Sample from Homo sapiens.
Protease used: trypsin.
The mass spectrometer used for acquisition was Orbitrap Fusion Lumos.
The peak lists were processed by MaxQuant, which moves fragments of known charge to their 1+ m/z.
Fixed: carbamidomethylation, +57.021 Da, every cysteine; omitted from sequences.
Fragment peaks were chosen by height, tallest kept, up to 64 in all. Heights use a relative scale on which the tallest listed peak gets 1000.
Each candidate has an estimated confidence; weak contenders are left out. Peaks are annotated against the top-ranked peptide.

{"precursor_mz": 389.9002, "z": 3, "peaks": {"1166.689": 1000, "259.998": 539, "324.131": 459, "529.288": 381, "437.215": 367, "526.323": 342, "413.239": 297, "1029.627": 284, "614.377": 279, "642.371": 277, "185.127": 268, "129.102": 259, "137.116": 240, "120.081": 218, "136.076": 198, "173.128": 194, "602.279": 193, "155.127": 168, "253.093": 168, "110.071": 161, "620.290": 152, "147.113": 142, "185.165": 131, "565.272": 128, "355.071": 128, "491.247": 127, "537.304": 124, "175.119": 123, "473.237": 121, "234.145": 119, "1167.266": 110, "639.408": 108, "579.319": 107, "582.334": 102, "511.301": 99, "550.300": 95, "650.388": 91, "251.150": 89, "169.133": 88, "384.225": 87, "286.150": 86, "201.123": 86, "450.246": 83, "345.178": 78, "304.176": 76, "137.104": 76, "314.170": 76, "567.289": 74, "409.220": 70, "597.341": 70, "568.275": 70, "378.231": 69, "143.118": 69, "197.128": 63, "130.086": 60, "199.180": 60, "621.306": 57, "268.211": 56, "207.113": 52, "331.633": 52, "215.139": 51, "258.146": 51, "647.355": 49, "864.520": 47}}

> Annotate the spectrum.
110.071 imm H | 185.127 y1 | 304.176 b2 | 314.170 y2 | 378.231 b6(2+) | 384.225 precursor-NH3(3+) | 413.239 y3 | 526.323 y4 | 529.288 b4 | 614.377 a5 | 639.408 y5 | 642.371 b5 | 864.520 y7

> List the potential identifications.
HR(+10.01)PQLLVER(+10.01)
Match confidence: almost certain, 99%

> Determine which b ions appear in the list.
b2, b4, b5 and b6.

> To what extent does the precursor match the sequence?
m/z (calc) = 389.9002; error = 0.0 ppm.